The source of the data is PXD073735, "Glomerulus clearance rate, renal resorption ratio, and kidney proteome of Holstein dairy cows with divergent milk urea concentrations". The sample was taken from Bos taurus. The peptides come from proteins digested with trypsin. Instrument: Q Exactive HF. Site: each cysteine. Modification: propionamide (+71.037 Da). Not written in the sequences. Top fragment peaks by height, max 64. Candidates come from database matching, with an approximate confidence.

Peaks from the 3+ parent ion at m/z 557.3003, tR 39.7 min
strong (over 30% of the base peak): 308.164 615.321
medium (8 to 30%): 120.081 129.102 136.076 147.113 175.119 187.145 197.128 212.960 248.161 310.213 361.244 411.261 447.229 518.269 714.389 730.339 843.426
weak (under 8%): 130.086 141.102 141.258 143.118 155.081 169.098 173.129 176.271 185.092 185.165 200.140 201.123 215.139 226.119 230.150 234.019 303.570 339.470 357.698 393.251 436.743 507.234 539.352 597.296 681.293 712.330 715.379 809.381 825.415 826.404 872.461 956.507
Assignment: LTQQGSDLIVPAGSQR
Assignment confidence: 99%
Other contenders: nothing close
Bonds covered: 9 of 15
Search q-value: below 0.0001
Protein match: ADP ribosylation factor interacting protein 1 (ARFIP1, A0A3Q1LN78)
Location: 117-132
Organism: Bos taurus
Measured neutral mass: 1668.879 Da
Residues whose order the peaks leave open: L1-T2, Q3-S6, G13-Q15
Fragment ions: {"141.102": "int(PA-CO)", "169.098": "int(PA)", "175.119": "y1", "187.145": "a2", "197.128": "b2-H2O", "215.139": "b2", "226.119": "int(PAG)", "308.164": "y6(2+)", "310.213": "int(IVP)", "357.698": "y7(2+)", "447.229": "y4", "518.269": "y5", "597.296": "b6-H2O", "615.321": "b6", "712.330": "b7-H2O", "714.389": "y7", "730.339": "b7", "825.415": "b8-H2O", "826.404": "b8-NH3", "843.426": "b8", "956.507": "b9"}